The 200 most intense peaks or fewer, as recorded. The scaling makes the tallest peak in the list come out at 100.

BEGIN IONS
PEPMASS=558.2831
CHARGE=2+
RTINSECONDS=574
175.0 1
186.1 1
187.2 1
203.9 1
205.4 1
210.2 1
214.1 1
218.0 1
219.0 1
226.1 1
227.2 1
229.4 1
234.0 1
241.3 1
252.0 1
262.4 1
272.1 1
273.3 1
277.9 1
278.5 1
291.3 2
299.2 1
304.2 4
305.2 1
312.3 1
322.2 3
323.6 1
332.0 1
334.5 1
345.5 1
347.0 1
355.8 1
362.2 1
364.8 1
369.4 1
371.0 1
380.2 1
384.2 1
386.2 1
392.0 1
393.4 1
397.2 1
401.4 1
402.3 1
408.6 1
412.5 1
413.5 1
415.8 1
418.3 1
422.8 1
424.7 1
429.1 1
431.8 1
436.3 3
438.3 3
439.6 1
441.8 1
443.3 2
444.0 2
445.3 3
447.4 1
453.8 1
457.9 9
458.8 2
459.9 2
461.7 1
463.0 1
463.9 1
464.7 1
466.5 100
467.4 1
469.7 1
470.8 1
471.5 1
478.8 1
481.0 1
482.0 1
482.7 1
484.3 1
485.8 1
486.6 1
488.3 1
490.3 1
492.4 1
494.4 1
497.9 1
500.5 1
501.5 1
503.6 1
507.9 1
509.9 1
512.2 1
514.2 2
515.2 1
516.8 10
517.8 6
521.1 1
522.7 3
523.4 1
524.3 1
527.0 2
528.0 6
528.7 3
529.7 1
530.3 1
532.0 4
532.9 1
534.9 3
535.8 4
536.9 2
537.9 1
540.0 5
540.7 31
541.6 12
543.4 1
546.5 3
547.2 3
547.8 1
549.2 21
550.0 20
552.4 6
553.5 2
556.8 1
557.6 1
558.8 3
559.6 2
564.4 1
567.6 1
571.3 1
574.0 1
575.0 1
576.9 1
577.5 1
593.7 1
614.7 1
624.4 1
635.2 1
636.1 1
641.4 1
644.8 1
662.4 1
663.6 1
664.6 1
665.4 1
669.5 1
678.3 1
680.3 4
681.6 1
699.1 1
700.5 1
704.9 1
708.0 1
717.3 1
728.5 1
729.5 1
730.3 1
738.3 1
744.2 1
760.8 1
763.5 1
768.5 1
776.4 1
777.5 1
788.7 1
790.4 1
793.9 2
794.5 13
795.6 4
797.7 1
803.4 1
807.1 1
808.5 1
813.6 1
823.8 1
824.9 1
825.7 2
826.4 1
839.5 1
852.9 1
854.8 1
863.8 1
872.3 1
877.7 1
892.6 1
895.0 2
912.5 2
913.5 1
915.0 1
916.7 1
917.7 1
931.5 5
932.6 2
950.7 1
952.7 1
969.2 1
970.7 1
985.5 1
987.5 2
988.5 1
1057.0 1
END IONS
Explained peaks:
mz,ion
291.3,y3
304.2,b3-H2O
322.2,b3
436.3,b4
438.3,y4
466.5,y8^2
522.7,y9^2
549.2,p-H2O^2
552.4,y5
553.5,y5 isotope
680.3,y6
794.5,y7
795.6,y7 isotope
931.5,y8
932.6,y8 isotope
Putative IDs: {"AIHNQNFSGK": "99%"}
PTMs: none | Molecular formula: C48H74N16O15 | Precursor mass error: -0.3 ppm | Precursor neutral mass: 1114.552 Da

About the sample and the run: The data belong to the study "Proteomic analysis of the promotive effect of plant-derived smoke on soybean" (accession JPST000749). Sample details: organism: Glycine max (soybean). Enzyme: trypsin. The peptides were measured on LTQ Orbitrap. Expect fragment mass errors of up to 0.5 m/z.